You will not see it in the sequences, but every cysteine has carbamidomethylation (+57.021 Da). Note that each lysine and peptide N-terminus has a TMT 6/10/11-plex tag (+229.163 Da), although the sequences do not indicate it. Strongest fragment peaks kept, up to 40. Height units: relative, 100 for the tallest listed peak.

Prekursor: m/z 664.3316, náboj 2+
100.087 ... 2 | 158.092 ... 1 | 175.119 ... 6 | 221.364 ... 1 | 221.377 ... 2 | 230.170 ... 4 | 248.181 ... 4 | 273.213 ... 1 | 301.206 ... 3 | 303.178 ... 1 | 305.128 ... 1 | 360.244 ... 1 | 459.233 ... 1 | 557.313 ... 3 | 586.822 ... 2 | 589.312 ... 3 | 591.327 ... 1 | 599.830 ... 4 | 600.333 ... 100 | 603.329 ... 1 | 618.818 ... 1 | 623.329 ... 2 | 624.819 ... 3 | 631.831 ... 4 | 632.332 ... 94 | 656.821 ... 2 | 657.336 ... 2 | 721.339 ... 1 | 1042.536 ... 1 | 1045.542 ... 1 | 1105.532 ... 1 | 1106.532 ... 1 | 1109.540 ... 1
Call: ASGM(ox)EITAM(ox)R, 90%
Modifications: oxidation on M4 and oxidation on M9 | Explained intensity: 46% | Cleavages seen: 3 of 9 | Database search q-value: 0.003 | Taxon: Oceanidesulfovibrio marinus | Stretches of unproven order: S2-E5, I6-M9
Fragment ions: 175.12 y1, 301.21 b1, 721.34 b5, 158.09 y1-NH3, 305.13 y2-NH3, 589.31 y5-H2O, 657.34 b5-CH4SO, 273.21 a1, 360.24 a2, 632.33 prec-CH4SO++, 230.17 whole tag

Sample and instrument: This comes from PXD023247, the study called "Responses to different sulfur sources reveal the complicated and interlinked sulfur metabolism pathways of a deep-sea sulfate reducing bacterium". In terms of species, the sample is from Oceanidesulfovibrio marinus. The sample: run type: fraction series; strain: CS1; material: cells. Enzymatic digestion was performed using trypsin. Instrument used: Q Exactive Plus. Fragmentation used: HCD.